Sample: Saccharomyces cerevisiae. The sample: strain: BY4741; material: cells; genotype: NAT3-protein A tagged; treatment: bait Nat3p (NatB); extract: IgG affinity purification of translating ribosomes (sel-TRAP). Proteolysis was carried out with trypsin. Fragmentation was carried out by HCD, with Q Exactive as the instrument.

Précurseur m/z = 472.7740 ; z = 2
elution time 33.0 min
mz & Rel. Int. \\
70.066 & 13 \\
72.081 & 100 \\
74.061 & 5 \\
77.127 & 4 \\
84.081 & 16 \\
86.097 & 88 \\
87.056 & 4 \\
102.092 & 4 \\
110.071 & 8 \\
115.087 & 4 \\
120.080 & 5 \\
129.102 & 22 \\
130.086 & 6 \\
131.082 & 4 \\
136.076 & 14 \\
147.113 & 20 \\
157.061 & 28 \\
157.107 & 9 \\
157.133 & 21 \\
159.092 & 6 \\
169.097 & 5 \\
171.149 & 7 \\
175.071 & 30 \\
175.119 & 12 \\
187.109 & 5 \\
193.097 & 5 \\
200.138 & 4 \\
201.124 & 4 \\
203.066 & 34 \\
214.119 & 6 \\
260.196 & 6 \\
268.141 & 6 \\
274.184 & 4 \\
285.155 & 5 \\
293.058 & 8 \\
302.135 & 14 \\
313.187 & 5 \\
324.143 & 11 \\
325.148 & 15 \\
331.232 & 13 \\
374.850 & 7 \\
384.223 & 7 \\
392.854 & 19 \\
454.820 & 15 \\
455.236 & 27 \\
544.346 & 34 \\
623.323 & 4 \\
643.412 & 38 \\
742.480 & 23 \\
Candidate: SDVVNVAIK
Match probability: 99%
Monoisotopic mass: 943.5338 Da | Error: -0.4 ppm | Intensity explained: 63% | Backbone bonds with an ion: 6 of 8 | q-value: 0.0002 | Measured neutral mass: 943.533 Da | Stretches of unproven order: S1-D2, N5-V6
Interpreted peaks: V immonium = 72.08, K-NH3 immonium = 84.08, L/I immonium = 86.10, N immonium = 87.06, y1-H2O = 129.10, y1-NH3 = 130.09, y1 = 147.11, a2 = 175.07, b2 = 203.07, internal VN = 214.12, y2 = 260.20, internal NVA = 285.16, b3 = 302.14, internal VVN = 313.19, y3 = 331.23, internal VNVA = 384.22, y5 = 544.35, y6 = 643.41, y7 = 742.48